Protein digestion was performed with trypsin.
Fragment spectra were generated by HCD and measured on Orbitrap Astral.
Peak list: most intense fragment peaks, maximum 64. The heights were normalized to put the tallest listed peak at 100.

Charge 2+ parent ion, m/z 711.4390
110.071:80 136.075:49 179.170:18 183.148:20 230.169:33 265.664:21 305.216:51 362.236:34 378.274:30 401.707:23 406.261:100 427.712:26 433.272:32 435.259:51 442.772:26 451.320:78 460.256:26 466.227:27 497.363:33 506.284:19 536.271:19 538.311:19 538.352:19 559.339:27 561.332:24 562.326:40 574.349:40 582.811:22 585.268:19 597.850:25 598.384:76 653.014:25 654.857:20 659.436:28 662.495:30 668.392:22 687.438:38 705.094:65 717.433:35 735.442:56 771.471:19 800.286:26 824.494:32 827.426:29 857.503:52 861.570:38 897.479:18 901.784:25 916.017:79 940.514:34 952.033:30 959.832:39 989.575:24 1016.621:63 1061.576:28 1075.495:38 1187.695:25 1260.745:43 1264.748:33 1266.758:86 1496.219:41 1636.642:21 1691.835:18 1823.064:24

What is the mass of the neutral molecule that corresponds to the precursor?
The m/z less the proton mass (1.00728), all multiplied by 2, is 1420.863 Da.

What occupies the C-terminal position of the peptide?
K = lysine.

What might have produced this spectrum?
[TMTpro]-TPALHFK[TMTpro]
Confidence in the match: 98%

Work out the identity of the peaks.
451.320	y1
598.384	y2
735.442	y3
1016.621	y6
406.261	b1
574.349	b3
687.438	b4
824.494	b5
717.433	y3-H2O
659.436	a4
110.071	imm. H
305.216	intact tag

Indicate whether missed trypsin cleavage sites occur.
None were missed.

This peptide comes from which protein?
Apolipoprotein B-100 (APOB, P04114), residues 1318 to 1324.